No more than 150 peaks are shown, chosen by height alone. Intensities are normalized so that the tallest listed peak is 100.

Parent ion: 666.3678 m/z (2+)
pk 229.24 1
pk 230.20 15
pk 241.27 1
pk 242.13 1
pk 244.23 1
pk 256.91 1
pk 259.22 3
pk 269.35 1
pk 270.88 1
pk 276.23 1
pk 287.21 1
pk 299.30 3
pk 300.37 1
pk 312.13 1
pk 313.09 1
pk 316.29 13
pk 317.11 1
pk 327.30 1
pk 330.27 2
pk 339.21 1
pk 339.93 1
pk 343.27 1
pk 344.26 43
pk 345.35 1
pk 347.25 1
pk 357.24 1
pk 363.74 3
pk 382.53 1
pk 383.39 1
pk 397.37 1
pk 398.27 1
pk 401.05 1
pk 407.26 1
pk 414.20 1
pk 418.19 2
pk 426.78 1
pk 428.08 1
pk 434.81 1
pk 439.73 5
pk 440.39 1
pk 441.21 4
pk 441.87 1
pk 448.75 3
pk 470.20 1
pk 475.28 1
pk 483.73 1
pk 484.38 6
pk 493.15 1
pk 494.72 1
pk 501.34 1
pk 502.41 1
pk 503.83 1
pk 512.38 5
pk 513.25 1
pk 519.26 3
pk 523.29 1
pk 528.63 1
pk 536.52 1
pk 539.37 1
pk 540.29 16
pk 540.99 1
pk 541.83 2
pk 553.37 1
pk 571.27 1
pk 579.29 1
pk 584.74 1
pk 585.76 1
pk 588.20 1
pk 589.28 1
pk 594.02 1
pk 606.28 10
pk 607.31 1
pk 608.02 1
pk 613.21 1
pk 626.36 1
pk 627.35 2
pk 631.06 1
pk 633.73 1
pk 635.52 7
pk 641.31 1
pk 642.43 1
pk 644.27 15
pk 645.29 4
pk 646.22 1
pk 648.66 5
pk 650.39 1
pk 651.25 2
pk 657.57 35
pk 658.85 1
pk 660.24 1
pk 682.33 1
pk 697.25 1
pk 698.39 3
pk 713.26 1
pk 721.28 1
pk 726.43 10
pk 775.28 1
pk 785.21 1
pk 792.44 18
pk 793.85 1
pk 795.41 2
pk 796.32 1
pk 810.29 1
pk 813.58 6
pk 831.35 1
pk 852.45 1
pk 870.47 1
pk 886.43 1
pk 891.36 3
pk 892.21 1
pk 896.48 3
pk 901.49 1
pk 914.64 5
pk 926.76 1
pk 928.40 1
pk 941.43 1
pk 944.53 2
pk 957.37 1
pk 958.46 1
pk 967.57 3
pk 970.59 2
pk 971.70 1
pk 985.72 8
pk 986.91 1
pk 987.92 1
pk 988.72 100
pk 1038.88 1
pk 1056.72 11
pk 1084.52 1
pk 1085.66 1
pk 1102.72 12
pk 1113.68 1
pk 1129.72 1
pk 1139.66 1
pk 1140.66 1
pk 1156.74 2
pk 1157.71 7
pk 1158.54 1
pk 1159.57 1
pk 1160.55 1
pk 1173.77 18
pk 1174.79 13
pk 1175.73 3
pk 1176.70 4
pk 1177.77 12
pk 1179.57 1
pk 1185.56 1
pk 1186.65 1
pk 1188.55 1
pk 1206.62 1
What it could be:
  [+229.1629]-NPVWSTAATR	very high
Elemental formula: C56[13C]4H95N16[15N]O17 | Mass error: +1.1 ppm | Matched intensity: 62% | Bond coverage: 9 of 9 | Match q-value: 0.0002 | Measured neutral mass: 1330.721 Da | Order not fixed by the main ion series: none
Assignments: y5 = 519.26 | y6 = 606.28 | y7 = 792.44 | y8 = 891.36 | y9 = 988.72 | b1 = 344.26 | b2 = 441.21 | b3 = 540.29 | b4 = 726.43 | b5 = 813.58 | b6 = 914.64 | b7 = 985.72 | b8 = 1056.72 | b9 = 1157.71 | y2-NH3 = 259.22 | y3-NH3 = 330.27 | y9-H2O = 970.59 | b5-H2O = 795.41 | b6-H2O = 896.48 | b7-H2O = 967.57 | a1 = 316.29 | a3 = 512.38 | a4 = 698.39 | precursor-H2O++ = 657.57 | y6 13C = 607.31 | b5-H2O 13C = 796.32 | y8 13C = 892.21 | y9-H2O 13C = 971.70 | b7 13C = 986.91 | b9 13C = 1158.54

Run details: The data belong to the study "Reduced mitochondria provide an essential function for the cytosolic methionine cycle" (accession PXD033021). This sample is of Paratrimastix pyriformis origin. Conditions of this sample: material: cells; tmt channels: differential centrifugation subcellular fractions (LOPIT). Protease for the digest: trypsin. Instrument used: Orbitrap Fusion. Fragmentation used: CID. Fragment tolerance: 0.5 m/z.